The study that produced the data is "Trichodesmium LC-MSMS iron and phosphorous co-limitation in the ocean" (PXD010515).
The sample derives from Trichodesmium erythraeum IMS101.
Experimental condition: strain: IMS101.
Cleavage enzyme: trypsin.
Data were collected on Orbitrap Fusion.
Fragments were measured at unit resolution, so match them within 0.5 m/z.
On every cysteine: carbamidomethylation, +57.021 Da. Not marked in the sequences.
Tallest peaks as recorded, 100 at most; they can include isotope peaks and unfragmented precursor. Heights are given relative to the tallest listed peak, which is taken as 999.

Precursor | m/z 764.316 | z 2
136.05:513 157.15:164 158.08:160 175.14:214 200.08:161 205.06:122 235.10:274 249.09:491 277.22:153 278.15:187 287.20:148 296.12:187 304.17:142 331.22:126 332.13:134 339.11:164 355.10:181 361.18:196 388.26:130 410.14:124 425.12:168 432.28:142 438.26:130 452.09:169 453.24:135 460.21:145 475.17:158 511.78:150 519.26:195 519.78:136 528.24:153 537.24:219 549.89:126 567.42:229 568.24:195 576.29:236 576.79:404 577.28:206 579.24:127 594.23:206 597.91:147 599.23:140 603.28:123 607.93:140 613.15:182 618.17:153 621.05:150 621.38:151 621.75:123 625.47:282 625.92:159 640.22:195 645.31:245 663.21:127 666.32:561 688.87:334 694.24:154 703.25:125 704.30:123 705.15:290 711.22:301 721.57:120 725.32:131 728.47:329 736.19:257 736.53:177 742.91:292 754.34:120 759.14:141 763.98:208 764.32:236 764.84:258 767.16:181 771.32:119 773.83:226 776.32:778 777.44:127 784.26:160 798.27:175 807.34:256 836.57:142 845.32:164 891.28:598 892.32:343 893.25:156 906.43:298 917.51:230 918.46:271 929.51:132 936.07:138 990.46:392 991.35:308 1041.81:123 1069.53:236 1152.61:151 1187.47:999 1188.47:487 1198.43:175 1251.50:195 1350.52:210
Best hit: IYGGM[+15.9949]VDYCYDR
Conf.: very high
Bond coverage: 7 of 11; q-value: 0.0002
Peak assignments: 136.05 immonium Y; 157.15 y1-H2O; 175.14 y1; 249.09 a2; 277.22 b2; 597.91 y9 2+; 613.15 y4; 776.32 y5; 777.44 y5 isotope; 891.28 y6; 892.32 y6 isotope; 990.46 y7; 991.35 y7 isotope; 1251.50 y10